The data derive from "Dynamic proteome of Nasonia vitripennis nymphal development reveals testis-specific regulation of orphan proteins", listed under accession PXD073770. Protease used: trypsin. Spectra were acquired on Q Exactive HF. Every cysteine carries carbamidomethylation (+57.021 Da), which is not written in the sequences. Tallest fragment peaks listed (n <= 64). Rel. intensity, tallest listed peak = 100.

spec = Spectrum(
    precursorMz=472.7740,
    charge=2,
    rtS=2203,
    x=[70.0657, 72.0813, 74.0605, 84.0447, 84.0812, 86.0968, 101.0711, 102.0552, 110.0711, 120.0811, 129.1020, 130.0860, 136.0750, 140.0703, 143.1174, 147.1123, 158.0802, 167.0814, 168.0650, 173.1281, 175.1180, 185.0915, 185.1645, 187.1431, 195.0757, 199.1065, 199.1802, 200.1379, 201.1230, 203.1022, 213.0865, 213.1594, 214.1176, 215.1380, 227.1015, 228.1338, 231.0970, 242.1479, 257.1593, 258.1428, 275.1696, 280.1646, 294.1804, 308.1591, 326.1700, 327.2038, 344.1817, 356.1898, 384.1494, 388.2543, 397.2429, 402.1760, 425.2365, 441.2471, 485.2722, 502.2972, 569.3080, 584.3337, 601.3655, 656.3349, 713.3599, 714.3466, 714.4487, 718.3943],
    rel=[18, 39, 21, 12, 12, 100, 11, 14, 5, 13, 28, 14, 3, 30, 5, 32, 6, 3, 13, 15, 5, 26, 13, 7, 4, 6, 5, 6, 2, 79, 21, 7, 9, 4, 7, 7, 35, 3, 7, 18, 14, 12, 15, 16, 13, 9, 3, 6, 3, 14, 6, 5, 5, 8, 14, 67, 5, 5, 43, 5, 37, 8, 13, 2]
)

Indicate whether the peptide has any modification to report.
No, none to report.

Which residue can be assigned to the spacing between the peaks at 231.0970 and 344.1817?
A difference of 113.0847 is observed; it matches leucine or isoleucine (L/I), residue mass 113.0841.

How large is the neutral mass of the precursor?
The expression (m/z − 1.00728) × 2 evaluates to 943.533 Da.

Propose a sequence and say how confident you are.
ETLVNLQK (prob. 99%)

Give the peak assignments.
72.0813  immonium V
74.0605  immonium T
84.0447  immonium E-H2O
84.0812  immonium K-NH3
86.0968  immonium L/I
101.0711  immonium Q
102.0552  a1
129.1020  y1-H2O
130.0860  y1-NH3
147.1123  y1
185.1645  int(LV-CO)
187.1431  int(TL-CO)
200.1379  int(NL-CO)
203.1022  a2
213.0865  b2-H2O
213.1594  int(LV)
214.1176  int(VN)
215.1380  int(TL)
228.1338  int(NL)
231.0970  b2
242.1479  int(LQ)
257.1593  y2-H2O
258.1428  y2-NH3
275.1696  y2
326.1700  b3-H2O
327.2038  int(LVN)
344.1817  b3
356.1898  int(NLQ)
388.2543  y3
425.2365  b4-H2O
485.2722  y4-NH3
502.2972  y4
584.3337  y5-NH3
601.3655  y5
714.4487  y6
Probable second peptide in the scan: TEGSGAFFK, 2+, precursor 472.23. Ions: y2 294.1804, y3 441.2471, y5 569.3080, y6 656.3349, y7 713.3599